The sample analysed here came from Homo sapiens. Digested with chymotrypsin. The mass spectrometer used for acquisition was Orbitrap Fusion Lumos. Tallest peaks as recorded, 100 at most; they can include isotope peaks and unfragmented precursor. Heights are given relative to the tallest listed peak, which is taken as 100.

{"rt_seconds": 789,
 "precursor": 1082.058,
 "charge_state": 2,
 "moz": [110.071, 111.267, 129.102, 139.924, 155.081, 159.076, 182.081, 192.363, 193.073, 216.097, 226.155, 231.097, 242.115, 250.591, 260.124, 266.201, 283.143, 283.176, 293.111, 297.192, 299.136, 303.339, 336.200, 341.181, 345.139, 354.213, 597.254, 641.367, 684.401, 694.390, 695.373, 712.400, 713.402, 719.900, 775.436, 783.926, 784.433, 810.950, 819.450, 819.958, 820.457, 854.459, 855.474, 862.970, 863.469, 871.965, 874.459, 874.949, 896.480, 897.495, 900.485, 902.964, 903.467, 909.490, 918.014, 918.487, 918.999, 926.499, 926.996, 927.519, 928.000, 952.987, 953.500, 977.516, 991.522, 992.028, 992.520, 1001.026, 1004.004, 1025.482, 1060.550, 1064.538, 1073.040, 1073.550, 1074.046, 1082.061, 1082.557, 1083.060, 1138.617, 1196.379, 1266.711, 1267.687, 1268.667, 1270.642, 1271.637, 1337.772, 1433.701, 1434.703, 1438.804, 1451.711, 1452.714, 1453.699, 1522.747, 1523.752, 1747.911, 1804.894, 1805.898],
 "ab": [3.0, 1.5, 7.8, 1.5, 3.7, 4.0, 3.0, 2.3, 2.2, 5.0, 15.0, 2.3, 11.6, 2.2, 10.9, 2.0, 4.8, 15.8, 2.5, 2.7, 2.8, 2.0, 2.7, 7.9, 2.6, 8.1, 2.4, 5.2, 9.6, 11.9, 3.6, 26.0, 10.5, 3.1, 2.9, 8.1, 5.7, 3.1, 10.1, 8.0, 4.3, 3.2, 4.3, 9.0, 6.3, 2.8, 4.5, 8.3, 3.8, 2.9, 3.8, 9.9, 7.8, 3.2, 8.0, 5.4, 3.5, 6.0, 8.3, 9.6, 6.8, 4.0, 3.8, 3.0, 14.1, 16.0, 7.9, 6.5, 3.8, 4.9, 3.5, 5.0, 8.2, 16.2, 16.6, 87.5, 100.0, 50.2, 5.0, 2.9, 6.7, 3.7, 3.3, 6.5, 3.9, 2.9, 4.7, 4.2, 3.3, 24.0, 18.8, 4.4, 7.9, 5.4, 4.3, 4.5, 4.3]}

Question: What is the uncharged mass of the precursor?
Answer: By the relation M = (m/z − 1.00728) × 2, M is 2162.101 Da.

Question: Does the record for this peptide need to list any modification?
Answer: Negative.

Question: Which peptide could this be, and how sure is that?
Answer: SATVGPKAPSGGKKATQASQEY
Reliability: confident

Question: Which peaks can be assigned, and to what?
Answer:
182.081  y1
597.254  y5
1025.482  y9
1451.711  y14
1522.747  y15
1747.911  y17
874.459  y17++
1804.894  y18
902.964  y18++
159.076  b2
260.124  b3
641.367  b7
712.400  b8
896.480  b10
953.500  b11
1138.617  b13
1266.711  b14
1337.772  b15
1438.804  b16
719.900  b16++
783.926  b17++
819.450  b18++
862.970  b19++
926.996  b20++
991.522  b21++
293.111  y2-H2O
1433.701  y14-H2O
242.115  b3-H2O
341.181  b4-H2O
694.390  b8-H2O
695.373  b8-NH3
810.950  b18-NH3++
854.459  b19-NH3++
918.487  b20-NH3++
684.401  a8
1073.040  prec-H2O++
1073.550  prec-NH3++
1082.061  prec++
155.081  GP internal
216.097  SQ internal
226.155  PK internal
283.176  GPK internal
297.192  PKA internal
299.136  PSGG internal
345.139  SQE internal
354.213  GPKA internal
713.402  b8 13C
784.433  b17++ 13C
819.958  b18++ 13C
820.457  b18++ 13C2
863.469  b19++ 13C
903.467  y18++ 13C
992.028  b21++ 13C
1074.046  prec-NH3++ 13C
1082.557  prec++ 13C
1083.060  prec++ 13C2
1434.703  y14-H2O 13C
1452.714  y14 13C
1523.752  y15 13C
1805.898  y18 13C

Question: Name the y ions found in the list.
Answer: y1, y5, y9, y14, y15, y17 and y18.

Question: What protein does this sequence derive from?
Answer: Histone H2AX (H2AX, P16104), residues 122 to 143.